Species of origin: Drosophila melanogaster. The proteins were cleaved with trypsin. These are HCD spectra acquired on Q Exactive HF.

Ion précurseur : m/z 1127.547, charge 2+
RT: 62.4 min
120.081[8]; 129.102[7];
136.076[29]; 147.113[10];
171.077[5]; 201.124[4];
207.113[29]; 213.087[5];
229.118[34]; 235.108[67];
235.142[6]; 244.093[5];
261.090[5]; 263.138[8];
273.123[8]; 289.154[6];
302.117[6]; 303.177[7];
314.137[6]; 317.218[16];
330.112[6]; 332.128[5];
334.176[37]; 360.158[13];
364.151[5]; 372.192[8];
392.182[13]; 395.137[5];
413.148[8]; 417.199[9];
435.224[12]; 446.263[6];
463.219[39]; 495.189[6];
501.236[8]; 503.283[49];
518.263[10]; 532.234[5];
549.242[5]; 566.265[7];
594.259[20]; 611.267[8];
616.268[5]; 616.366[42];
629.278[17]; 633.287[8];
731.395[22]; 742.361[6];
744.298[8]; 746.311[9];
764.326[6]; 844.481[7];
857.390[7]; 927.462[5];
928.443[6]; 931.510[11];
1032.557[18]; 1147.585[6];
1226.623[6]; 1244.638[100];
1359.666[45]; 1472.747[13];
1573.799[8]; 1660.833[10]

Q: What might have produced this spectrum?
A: AYVEMSTIDPDTSLDIGEGIK (confidence 99%)

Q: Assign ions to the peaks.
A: 129.102 -> y1-H2O; 136.076 -> imm(Y); 147.113 -> y1; 201.124 -> int(SL); 207.113 -> a2; 213.087 -> int(DP); 229.118 -> int(VE); 235.108 -> b2; 235.142 -> int(YV-CO); 244.093 -> int(GEG); 261.090 -> int(EM); 263.138 -> int(YV); 314.137 -> int(PDT); 317.218 -> y3; 334.176 -> b3; 360.158 -> int(VEM); 392.182 -> int(YVE); 417.199 -> int(STID); 435.224 -> a4; 446.263 -> y4; 463.219 -> b4; 503.283 -> y5; 566.265 -> a5; 594.259 -> b5; 616.366 -> y6; 629.278 -> int(PDTSLD); 731.395 -> y7; 764.326 -> b7-H2O; 844.481 -> y8; 931.510 -> y9; 1032.557 -> y10; 1147.585 -> y11; 1226.623 -> y12-H2O; 1244.638 -> y12; 1359.666 -> y13; 1472.747 -> y14; 1573.799 -> y15; 1660.833 -> y16

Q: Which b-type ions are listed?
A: b2, b3, b4 and b5.

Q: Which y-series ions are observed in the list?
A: y1, y3, y4, y5, y6, y7, y8, y9, y10, y11, y12, y13, y14, y15 and y16.

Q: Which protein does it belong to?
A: Cytokine-like nuclear factor N-PAC (Ndf, Q8T079), residues 405 to 425.

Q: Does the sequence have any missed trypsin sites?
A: None.